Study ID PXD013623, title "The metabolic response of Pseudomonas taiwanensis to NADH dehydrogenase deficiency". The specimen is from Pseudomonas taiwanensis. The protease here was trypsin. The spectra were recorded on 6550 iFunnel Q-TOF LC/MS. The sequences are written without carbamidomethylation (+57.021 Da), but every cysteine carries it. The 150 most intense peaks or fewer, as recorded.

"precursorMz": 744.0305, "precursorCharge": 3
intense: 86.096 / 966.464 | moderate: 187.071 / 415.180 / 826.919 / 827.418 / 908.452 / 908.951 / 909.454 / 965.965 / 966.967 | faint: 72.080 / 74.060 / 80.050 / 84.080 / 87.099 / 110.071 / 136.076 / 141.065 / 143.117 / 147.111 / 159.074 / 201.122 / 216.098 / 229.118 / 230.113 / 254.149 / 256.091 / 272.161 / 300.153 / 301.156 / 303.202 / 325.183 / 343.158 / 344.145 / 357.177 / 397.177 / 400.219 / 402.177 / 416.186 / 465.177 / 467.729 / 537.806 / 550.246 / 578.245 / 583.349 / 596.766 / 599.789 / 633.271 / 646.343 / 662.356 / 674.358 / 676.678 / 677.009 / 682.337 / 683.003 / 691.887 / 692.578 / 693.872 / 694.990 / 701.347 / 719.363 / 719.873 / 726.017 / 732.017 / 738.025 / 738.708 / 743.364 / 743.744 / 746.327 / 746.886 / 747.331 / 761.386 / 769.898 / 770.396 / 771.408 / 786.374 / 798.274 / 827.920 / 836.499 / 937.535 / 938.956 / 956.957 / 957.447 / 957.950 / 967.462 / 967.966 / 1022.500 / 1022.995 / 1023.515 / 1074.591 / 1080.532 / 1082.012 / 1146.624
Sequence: ADIDYNTYEAHTTYGVIGVK 90%
Calculated mass: 2229.0590 Da
Explained intensity: 74%
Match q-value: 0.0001
Organism: Pseudomonas taiwanensis
Fragment annotation:
- imm V, 72.08
- y1^2, 74.06
- imm K-NH3, 84.08
- imm L/I, 86.10
- imm L/I isotope, 87.10
- imm H, 110.07
- imm Y, 136.08
- y1, 147.11
- a2, 159.07
- b2, 187.07
- int. DI-CO, 201.12
- int. NT, 216.10
- int. DI, 229.12
- a3, 272.16
- b3, 300.15
- y3, 303.20
- int. DID, 344.15
- b4-H2O, 397.18
- b4, 415.18
- b4 isotope, 416.19
- y10^2, 537.81
- a5, 550.25
- b5, 578.25
- y13^2, 719.36
- precursor-H2O^3, 738.03
- y14-NH3^2, 761.39
- y14^2, 769.90
- y14^2 isotope, 770.40
- y15^2, 826.92
- y15^2 isotope, 827.42
- y15^2 2nd isotope, 827.92
- y8, 836.50
- y16^2, 908.45
- y16^2 isotope, 908.95
- y16^2 2nd isotope, 909.45
- y9, 937.54
- y17-H2O^2, 956.96
- y17-NH3^2, 957.45
- y17-NH3^2 isotope, 957.95
- y17^2, 965.97
- y17^2 isotope, 966.46
- y17^2 2nd isotope, 966.97
- y17^2 3rd isotope, 967.46
- y18^2, 1022.50
- y18^2 isotope, 1023.00
- y10, 1074.59